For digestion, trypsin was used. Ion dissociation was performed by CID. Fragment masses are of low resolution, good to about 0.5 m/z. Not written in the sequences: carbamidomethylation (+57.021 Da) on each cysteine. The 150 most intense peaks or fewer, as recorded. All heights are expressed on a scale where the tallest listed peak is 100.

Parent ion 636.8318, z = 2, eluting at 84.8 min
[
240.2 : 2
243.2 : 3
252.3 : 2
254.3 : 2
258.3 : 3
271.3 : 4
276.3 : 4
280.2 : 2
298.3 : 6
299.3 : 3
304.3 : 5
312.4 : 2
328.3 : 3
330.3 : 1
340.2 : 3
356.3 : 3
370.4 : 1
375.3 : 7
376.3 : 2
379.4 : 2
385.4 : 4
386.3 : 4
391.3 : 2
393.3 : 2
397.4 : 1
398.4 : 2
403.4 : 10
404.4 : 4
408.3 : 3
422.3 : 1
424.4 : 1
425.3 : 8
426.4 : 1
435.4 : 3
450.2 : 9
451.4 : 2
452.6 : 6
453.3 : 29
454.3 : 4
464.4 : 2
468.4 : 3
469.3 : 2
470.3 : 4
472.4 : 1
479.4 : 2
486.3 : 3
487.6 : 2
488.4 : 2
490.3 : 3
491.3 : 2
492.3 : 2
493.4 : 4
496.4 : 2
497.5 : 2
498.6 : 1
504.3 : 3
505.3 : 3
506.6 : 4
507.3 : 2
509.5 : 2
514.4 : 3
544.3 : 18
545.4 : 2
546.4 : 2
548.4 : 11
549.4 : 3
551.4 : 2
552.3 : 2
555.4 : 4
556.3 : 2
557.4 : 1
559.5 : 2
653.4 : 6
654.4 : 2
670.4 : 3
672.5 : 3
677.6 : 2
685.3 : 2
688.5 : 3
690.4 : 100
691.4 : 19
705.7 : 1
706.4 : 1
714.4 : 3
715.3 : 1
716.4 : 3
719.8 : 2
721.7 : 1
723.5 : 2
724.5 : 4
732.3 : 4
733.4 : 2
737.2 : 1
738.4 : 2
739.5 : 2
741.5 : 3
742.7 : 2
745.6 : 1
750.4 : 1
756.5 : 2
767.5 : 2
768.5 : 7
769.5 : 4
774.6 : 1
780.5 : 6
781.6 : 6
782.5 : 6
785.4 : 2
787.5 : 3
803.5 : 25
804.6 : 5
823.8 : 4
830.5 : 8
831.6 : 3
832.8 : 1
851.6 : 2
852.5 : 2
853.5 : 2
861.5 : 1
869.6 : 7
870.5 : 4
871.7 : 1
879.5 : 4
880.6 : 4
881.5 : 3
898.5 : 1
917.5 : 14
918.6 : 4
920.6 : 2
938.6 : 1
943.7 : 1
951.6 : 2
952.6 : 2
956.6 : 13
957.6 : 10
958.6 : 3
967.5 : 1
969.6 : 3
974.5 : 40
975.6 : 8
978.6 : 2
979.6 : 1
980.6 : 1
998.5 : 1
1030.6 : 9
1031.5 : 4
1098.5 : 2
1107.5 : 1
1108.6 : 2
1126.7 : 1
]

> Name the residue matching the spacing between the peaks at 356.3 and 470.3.
Subtraction gives 114.0, which matches the residue mass of asparagine (N) (114.0).

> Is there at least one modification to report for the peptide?
The answer is no.

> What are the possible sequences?
GGALGNISAEVER (confidence 99%)

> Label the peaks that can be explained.
271.3 is a4, 304.3 is y2, 328.3 is a5, 356.3 is b5, 403.4 is y3, 450.2 is y8-H2O(2+), 453.3 is b6-NH3, 454.3 is b6-NH3+i, 470.3 is b6, 514.4 is y4-H2O, 544.3 is y10(2+), 653.4 is b8-NH3, 654.4 is b8-NH3+i, 670.4 is b8, 690.4 is y6, 691.4 is y6+i, 723.5 is b9-H2O, 724.5 is b9-NH3, 741.5 is b9, 803.5 is y7, 804.6 is y7+i, 852.5 is b10-H2O, 917.5 is y8, 918.6 is y8+i, 956.6 is y9-H2O, 957.6 is y9-H2O+i, 969.6 is b11, 974.5 is y9, 975.6 is y9+i, 1098.5 is b12

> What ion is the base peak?
m/z 690.4 is y6: the last 6 residues (SAEVER), charge 1+.

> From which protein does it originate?
NolG efflux transporter (nolG, Q6MM46, Bdellovibrio bacteriovorus), residues 817 to 829.

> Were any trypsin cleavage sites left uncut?
Zero.

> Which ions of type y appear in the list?
y2, y3, y6, y7, y8, y9 and y10.